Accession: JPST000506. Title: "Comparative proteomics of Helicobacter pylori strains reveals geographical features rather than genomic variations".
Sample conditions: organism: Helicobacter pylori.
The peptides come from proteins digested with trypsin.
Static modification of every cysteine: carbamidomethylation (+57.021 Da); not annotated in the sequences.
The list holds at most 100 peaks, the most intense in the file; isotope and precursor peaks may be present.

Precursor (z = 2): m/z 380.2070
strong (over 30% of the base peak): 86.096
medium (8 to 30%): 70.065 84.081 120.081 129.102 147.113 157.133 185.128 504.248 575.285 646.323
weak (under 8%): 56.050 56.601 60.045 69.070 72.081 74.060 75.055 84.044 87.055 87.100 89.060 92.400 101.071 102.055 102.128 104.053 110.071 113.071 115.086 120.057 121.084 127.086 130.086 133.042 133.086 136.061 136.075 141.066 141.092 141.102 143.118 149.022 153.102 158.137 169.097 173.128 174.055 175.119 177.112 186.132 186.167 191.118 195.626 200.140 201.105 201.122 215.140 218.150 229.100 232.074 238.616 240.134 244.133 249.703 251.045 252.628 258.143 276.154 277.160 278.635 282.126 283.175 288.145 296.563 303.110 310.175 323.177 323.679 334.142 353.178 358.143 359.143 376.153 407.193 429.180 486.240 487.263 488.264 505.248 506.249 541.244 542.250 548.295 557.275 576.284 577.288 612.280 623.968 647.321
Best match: LAAPMEK (secure, 99%)
Modifications: none; Elemental formula: C33H58N8O10S; Matched intensity: 74%; Species: Helicobacter pylori; Precursor neutral mass: 758.399 Da
Identified fragments: 70.065 immonium P, 84.044 immonium E-H2O, 84.081 immonium K-NH3, 86.096 immonium L/I, 87.100 immonium L/I iso1, 102.055 immonium E, 104.053 immonium M, 129.102 y1-H2O, 130.086 y1-NH3, 141.102 internal AP-CO, 147.113 y1, 157.133 a2, 158.137 a2 iso1, 169.097 internal AP, 185.128 b2, 186.132 b2 iso1, 201.105 internal PM-CO, 229.100 internal PM, 240.134 internal AAP, 252.628 y4 2+, 258.143 y2-H2O, 276.154 y2, 277.160 y2 iso1, 288.145 y5 2+, 358.143 internal PME, 359.143 internal PME iso1, 407.193 y3, 429.180 internal APME, 486.240 y4-H2O, 504.248 y4, 505.248 y4 iso1, 506.249 y4 iso2, 557.275 y5-H2O, 575.285 y5, 576.284 y5 iso1, 577.288 y5 iso2, 646.323 y6, 647.321 y6 iso1